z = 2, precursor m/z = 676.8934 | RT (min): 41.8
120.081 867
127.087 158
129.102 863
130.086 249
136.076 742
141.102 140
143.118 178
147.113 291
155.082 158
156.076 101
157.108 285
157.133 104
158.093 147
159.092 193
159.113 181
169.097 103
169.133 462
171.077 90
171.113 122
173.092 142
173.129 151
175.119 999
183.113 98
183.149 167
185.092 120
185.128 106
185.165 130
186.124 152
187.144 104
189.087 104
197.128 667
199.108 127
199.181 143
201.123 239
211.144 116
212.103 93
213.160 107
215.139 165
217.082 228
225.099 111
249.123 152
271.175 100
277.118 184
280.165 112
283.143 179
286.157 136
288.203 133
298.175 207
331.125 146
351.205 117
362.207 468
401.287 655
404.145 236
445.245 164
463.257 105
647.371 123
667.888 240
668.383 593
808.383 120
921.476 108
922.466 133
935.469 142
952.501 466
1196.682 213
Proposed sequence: RPVWINADILR
Est. probability: 99%
Not ruled out: none
Modifications: none; Calculated mass: 1351.7725 Da; Explained intensity: 28%; Bond coverage: 4 of 10; Species: Mus musculus; Precursor neutral mass: 1351.772 Da; Order not fixed by the main ion series: P2-D8
Assignments: 175.119 [y1], 288.203 [y2], 401.287 [y3], 1196.682 [y10], 952.501 [b8], 157.108 [y1-H2O], 158.093 [y1-NH3], 271.175 [y2-NH3], 935.469 [b8-NH3], 667.888 [prec-H2O²⁺], 668.383 [prec-NH3²⁺], 159.092 [imm(W)]

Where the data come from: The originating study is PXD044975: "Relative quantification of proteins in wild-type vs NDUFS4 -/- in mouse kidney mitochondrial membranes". The material is from Mus musculus. Sample details: material: kidney mitochondrial membranes; genotype: wild type; health: healthy; time: age 4-5 weeks. The sample was digested using trypsin. Fragmentation by HCD; spectra measured on Q Exactive HF.